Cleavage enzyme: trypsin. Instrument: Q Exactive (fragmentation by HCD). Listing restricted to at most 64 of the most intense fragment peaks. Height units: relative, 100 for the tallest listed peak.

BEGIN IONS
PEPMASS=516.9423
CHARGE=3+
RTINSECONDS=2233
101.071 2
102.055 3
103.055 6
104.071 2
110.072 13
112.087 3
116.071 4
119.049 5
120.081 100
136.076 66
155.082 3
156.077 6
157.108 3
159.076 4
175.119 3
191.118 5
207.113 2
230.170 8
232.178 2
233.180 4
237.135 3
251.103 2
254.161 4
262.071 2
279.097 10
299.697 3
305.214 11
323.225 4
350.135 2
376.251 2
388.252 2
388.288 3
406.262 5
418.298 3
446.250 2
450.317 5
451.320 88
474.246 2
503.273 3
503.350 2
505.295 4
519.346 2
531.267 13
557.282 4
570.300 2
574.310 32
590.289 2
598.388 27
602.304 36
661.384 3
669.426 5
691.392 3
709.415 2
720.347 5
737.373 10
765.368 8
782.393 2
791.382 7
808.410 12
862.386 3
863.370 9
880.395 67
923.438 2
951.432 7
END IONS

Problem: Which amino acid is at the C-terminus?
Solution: Lysine, K.

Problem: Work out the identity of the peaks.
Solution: R-NH3 immonium = 112.087, F immonium = 120.081, Y immonium = 136.076, internal PG = 155.082, b2-NH3 = 237.135, internal YD-CO = 251.103, b2 = 254.161, internal YD = 279.097, y2^2 = 299.697, intact tag = 305.214, internal AYD = 350.135, a4 = 446.250, y1 = 451.320, b4 = 474.246, a5 = 503.273, b5 = 531.267, a6 = 574.310, y2 = 598.388, b6 = 602.304, y3 = 669.426, a7 = 737.373, b7 = 765.368, b8-H2O = 862.386, b8-NH3 = 863.370, b8 = 880.395, a9 = 923.438, b9 = 951.432

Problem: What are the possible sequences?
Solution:
1. RPGYGAYDAFK(+304.21), probability 99%

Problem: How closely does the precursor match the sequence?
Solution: Referenced to the computed m/z of 516.9425, the error is -0.4 ppm.

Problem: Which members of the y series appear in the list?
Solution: y1, y2 and y3.

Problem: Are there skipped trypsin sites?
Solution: Zero.

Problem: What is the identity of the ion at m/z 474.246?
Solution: mz=474.246; ion=b4; description=the first 4 residues (RPGY), charge 1+